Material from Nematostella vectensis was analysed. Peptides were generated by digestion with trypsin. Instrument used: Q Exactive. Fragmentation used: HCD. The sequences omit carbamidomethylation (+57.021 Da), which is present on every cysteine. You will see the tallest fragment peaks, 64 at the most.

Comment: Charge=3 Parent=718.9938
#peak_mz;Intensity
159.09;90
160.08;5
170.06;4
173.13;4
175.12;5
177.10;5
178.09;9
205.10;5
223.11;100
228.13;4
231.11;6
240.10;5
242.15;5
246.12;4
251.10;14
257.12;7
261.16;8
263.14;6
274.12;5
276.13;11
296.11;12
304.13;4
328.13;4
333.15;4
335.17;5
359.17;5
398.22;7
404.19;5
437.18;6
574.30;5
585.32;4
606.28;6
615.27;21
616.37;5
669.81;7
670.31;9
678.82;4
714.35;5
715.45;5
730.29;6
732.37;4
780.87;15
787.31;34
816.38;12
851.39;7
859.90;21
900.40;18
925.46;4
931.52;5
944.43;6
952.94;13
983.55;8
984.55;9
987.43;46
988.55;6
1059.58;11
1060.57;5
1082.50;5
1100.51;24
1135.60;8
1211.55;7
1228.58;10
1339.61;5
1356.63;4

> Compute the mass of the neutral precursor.
2153.960 Da, from (m/z − 1.00728) × 3.

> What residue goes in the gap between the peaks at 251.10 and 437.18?
A difference of 186.08 is observed; it matches tryptophan (W), residue mass 186.08.

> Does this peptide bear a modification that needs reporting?
No modification to report.

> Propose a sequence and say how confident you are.
SYWSAGFQQLSLGDGCHNK - 99%

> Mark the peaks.
a2 = 223.11, immonium W = 159.09, y9 = 987.43, y7 = 787.31, y10 = 1100.51, y5 = 615.27, y16^2+ = 859.90, y8 = 900.40, y14^2+ = 780.87, b2 = 251.10, y17^2+ = 952.94, y15^2+ = 816.38, internal FQ = 276.13, y11 = 1228.58, y12-NH3^2+ = 670.31, y2 = 261.16, y3 = 398.22, y16-NH3^2+ = 851.39, y12-H2O^2+ = 669.81, y11-NH3 = 1211.55, internal QQ = 257.12, y17-NH3^2+ = 944.43, b3 = 437.18, y11-NH3^2+ = 606.28, y6 = 730.29, internal GF = 205.10, internal FQQ = 404.19, internal GF-CO = 177.10, internal QL = 242.15, y10-H2O = 1082.50, y12-NH3 = 1339.61, internal WS = 274.12, internal GFQ = 333.15, y12^2+ = 678.82, internal WS-CO = 246.12, y12 = 1356.63

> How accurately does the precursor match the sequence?
That is an error of +0.3 ppm, since the calculated m/z is 718.9936.

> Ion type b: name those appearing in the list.
b2 and b3.

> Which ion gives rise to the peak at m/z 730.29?
The signal at m/z 730.29 is annotated y6: the last 6 residues (DGCHNK), charge 1+.

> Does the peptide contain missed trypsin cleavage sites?
Missed cleavages: none.